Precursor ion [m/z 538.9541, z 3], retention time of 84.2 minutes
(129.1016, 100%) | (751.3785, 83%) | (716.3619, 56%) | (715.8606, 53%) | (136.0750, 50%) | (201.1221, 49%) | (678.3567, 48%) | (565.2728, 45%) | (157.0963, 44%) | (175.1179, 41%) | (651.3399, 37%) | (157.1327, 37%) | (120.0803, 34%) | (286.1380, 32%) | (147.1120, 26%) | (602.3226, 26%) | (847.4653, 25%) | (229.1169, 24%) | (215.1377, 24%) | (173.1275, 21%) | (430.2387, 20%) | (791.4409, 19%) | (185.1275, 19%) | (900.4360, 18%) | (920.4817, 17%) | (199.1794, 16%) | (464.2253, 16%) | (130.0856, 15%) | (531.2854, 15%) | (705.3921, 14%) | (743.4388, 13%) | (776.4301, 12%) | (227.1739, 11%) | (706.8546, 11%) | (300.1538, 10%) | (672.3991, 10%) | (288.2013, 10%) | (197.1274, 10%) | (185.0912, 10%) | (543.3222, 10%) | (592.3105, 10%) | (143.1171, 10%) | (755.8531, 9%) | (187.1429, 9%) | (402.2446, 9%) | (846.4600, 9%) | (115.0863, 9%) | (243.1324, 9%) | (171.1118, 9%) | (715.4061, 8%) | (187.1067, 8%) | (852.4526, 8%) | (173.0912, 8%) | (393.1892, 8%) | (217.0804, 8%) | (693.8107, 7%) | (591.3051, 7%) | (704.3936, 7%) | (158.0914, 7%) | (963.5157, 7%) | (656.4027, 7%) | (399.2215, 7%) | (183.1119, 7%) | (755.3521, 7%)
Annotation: {"175.1179": "y1 +R", "288.2013": "y2 +L", "402.2446": "y3 +N", "531.2854": "y4 +E", "602.3226": "y5 +A", "715.4061": "y6 +L", "651.3399": "y11²⁺", "715.8606": "y12²⁺ +E", "751.3785": "y13²⁺ +A", "185.1275": "b2 +LA", "900.4360": "b8", "158.0914": "y1-NH3", "706.8546": "y12-H2O²⁺", "157.1327": "a2", "716.3619": "y12²⁺+i"}
Leading candidate: LAETRAEELAENLR
How sure: 0.99
Mods: none
Monoisotopic mass: 1613.8373 Da
Precursor mass error: +2.0 ppm
Bond coverage: 9 of 13
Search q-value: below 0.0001
Protein: Nucleoprotein TPR (TPR, A0A671WMD6)
Position in protein: 908-921

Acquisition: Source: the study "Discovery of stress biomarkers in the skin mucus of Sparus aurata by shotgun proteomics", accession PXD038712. Species sampled: Sparus aurata. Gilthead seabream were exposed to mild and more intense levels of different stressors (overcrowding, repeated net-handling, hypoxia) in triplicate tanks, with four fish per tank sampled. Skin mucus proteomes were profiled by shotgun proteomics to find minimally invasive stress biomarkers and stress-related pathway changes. Experimental condition: material: skin mucus; treatment: hypoxia. The enzyme used for digestion was trypsin. The peptides were measured on Q Exactive.